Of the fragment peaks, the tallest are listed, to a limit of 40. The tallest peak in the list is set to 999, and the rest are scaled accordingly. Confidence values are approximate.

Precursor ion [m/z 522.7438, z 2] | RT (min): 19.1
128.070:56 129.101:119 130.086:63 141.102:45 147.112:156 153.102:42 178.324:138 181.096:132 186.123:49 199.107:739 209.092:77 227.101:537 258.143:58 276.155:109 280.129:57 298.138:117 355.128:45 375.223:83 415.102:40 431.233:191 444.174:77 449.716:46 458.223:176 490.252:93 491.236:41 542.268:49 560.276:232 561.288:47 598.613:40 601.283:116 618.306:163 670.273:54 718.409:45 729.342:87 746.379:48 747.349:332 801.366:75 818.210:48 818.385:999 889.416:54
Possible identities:
1. [Delta:H(2)C(2)]-EAAEQDVEK	85%
Mods: an acetaldehyde adduct on the N-terminus; Matched intensity: 73%; Bond coverage: 8 of 8; Source protein: Large ribosomal subunit protein eL13 (RPL13, P26373); Residues: 201-209; Taxon: Homo sapiens
Identified fragments:
128.070: a1
129.101: y1-H2O
130.086: y1-NH3
147.112: y1
199.107: a2
209.092: b2-H2O
227.101: b2
258.143: y2-H2O
276.155: y2
280.129: b3-H2O
298.138: b3
375.223: y3
444.174: int. AEQD
490.252: y4
601.283: y5-NH3
618.306: y5
729.342: y6-H2O
747.349: y6
801.366: y7-NH3
818.385: y7
889.416: y8

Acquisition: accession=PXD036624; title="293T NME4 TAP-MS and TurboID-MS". Sample source (organism): Homo sapiens. The sample: strain: HEK293T; material: cells; treatment: bait: NME4. Cleavage enzyme: trypsin. Setup: Q Exactive HF, HCD.